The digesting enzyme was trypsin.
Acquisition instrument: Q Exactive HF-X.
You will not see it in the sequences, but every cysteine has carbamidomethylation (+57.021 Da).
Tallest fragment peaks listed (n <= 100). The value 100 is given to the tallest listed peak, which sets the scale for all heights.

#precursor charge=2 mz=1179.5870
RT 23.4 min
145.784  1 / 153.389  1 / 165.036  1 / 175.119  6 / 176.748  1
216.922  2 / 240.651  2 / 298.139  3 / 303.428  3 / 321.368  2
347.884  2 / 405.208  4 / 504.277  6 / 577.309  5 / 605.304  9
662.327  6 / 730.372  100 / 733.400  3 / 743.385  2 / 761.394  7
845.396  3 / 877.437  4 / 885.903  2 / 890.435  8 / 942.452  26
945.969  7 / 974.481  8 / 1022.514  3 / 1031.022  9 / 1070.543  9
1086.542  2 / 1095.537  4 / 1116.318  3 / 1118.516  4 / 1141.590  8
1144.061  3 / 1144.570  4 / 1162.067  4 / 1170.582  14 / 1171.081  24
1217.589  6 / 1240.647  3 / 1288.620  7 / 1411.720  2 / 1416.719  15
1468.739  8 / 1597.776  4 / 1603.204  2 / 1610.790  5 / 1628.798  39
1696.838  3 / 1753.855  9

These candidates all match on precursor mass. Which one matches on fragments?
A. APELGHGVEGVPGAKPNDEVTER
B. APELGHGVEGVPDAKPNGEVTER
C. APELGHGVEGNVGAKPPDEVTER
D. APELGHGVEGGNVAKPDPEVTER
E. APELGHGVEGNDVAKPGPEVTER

The answer is D.

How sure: 99%
Peak labels: 175.119 (y1), 405.208 (y3), 504.277 (y4), 730.372 (y6), 845.396 (y7), 942.452 (y8), 1070.543 (y9), 1141.590 (y10), 1240.647 (y11), 1411.720 (y13), 1468.739 (y14), 1597.776 (y15), 1696.838 (y16), 1753.855 (y17), 877.437 (y17++), 945.969 (y18++), 974.481 (y19++), 1031.022 (y20++), 1095.537 (y21++), 1144.061 (y22++), 298.139 (b3), 605.304 (b6), 662.327 (b7), 761.394 (b8), 890.435 (b9), 1118.516 (b12), 1217.589 (b13), 1288.620 (b14), 1416.719 (b15), 1628.798 (b17), 1022.514 (y20-NH3++), 1086.542 (y21-H2O++), 743.385 (b8-H2O), 1610.790 (b17-H2O), 577.309 (a6), 733.400 (a8), 1170.582 (precursor-H2O++), 1171.081 (precursor-NH3++), 1144.570 (y22++ M+1)